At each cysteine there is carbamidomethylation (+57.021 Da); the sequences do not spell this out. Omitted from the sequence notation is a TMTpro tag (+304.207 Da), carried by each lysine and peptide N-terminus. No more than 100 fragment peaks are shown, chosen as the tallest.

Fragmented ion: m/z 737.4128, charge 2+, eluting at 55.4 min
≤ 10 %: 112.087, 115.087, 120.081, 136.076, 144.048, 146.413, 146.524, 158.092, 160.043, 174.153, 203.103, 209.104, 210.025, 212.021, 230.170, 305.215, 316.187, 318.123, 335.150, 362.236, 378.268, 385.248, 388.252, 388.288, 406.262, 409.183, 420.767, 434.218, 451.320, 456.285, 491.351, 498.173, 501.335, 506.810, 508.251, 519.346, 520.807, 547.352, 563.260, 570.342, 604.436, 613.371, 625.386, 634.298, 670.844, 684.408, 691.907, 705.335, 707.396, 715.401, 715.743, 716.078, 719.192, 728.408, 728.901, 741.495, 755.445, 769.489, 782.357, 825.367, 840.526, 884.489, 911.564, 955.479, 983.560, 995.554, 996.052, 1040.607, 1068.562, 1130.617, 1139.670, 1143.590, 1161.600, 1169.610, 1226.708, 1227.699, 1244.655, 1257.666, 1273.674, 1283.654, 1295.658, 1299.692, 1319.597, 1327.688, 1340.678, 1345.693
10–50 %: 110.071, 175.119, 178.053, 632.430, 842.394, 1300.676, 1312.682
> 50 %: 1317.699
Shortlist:
* TLLHAAEVCR | secure
Formula: C57[13C]7H109N17[15N]2O18S
Theoretical neutral mass: 1472.8094 Da
Mass error: +1.1 ppm
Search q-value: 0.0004
Protein: F-box only protein 41 (Fbxo41, Q6NS60)
Position in protein: 566-575
Taxon: Mus musculus
Precursor neutral mass: 1472.811 Da
Order taken from the database: none
Ion assignments: 110.07 [imm. H] | 112.09 [imm. R-NH3] | 158.09 [y1-NH3] | 175.12 [y1] | 305.22 [whole tag] | 318.12 [y2-NH3] | 335.15 [y2] | 378.27 [a1] | 406.26 [b1] | 409.18 [internal HAAE] | 420.77 [b5 2+] | 434.22 [y3] | 456.29 [b6 2+] | 491.35 [a2] | 501.34 [b2-H2O] | 519.35 [b2] | 520.81 [b7 2+] | 563.26 [y4] | 570.34 [b8 2+] | 604.44 [a3] | 632.43 [b3] | 634.30 [y5] | 705.34 [y6] | 728.41 [precursor-H2O 2+] | 728.90 [precursor-NH3 2+] | 741.50 [a4] | 769.49 [b4] | 825.37 [y7-NH3] | 840.53 [b5] | 842.39 [y7] | 911.56 [b6] | 955.48 [y8] | 1040.61 [b7] | 1068.56 [y9] | 1139.67 [b8]

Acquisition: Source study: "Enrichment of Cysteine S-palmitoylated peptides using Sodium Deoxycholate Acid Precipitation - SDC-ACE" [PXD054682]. The study's record names Acyrthosiphon pisum and Mus musculus. Experimental condition: material: tissue membrane protein fraction (pooled TMT mix of six tissues); tmt channels: kidney, heart, brain, liver, brown adipose tissue, white adipose tissue (2 replicates each), tissue mixture; extract: SDC-ACE enriched de-palmitoylated peptides; method: TMTpro labelling, high pH RP fractionation, Orbitrap Exploris 480, HCD; fraction: high pH fraction 04. Proteins were cut into peptides with trypsin. MS/MS fragmentation: HCD.